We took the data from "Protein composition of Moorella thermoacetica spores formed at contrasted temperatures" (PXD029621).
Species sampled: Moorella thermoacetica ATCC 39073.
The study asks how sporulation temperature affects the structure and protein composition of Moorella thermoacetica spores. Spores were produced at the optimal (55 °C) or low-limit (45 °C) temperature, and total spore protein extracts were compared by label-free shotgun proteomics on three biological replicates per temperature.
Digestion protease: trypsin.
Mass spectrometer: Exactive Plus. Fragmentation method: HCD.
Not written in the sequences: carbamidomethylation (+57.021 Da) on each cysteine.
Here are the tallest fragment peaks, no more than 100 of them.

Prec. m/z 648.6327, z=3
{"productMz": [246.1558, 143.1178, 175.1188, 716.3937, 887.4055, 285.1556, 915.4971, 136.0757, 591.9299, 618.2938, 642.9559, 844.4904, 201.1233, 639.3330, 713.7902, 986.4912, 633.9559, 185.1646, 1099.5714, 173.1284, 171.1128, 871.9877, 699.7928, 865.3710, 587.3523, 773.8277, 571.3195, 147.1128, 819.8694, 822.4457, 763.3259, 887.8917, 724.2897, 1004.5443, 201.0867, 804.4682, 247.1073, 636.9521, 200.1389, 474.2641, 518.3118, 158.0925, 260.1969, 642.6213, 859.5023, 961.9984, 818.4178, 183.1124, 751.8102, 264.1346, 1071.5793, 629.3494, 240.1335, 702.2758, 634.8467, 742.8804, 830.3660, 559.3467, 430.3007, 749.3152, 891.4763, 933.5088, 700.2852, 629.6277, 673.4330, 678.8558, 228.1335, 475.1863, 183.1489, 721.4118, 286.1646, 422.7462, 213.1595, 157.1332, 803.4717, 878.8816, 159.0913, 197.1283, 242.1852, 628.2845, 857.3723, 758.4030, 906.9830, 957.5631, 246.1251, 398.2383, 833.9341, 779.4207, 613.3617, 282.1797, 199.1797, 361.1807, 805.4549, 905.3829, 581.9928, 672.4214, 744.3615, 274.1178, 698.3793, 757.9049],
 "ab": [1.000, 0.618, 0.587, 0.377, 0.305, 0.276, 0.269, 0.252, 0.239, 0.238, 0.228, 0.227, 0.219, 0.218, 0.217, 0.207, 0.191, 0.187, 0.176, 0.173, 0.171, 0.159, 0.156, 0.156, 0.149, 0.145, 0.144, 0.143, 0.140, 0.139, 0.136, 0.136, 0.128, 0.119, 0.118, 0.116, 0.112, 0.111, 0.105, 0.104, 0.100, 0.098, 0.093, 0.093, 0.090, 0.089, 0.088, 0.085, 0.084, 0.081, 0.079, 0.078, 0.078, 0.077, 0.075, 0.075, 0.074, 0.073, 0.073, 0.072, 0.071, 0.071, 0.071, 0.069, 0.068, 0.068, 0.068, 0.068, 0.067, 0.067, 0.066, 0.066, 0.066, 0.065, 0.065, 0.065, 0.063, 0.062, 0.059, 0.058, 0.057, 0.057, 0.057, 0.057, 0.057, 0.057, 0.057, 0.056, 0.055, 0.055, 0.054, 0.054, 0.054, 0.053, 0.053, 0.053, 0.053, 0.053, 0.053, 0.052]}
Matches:
1) GINLVGICCTGNEVLMR plus a calcium ion in place of two protons (+37.947 Da), site not determined 40%
2) other 60%
Ion assignments: a2 at 143.1178; y1 at 175.1188; b3 at 285.1556; y15+++ at 591.9299; prec-NH3+++ at 642.9559; b2 at 171.1128; y13++ at 773.8277; y12++ at 724.2897; y4 at 518.3118; y1-NH3 at 158.0925; y14++ at 830.3660; y16+++ at 629.6277; y15-NH3++ at 878.8816; b4 at 398.2383